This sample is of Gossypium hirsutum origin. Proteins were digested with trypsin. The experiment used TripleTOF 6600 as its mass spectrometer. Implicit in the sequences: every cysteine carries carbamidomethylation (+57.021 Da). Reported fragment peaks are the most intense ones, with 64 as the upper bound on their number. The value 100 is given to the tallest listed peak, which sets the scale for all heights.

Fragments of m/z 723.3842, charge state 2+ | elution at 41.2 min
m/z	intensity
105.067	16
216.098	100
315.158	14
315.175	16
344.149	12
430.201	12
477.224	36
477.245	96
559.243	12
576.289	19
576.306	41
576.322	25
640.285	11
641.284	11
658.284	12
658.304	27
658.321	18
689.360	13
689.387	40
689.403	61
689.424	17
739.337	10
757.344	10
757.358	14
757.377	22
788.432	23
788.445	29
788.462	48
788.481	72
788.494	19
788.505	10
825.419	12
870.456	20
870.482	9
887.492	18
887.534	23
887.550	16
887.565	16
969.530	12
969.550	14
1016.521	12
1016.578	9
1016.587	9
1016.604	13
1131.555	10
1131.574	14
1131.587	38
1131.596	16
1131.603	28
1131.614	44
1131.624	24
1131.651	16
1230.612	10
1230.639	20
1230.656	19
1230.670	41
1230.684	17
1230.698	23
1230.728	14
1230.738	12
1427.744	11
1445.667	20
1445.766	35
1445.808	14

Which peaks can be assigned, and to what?
477.245 [y5] | 576.306 [y6] | 689.387 [y7] | 788.462 [y8] | 887.534 [y9] | 1016.578 [y10] | 1131.603 [y11] | 1230.670 [y12] | 216.098 [b2] | 430.201 [b4] | 559.243 [b5] | 658.304 [b6] | 757.377 [b7] | 870.456 [b8] | 969.530 [b9] | 640.285 [b6-H2O] | 641.284 [b6-NH3] | 1445.766 [p] | 344.149 [int. VDE]

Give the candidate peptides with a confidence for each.
SQVDEVVLVGGSTR (0.99)

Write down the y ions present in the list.
y5, y6, y7, y8, y9, y10, y11 and y12.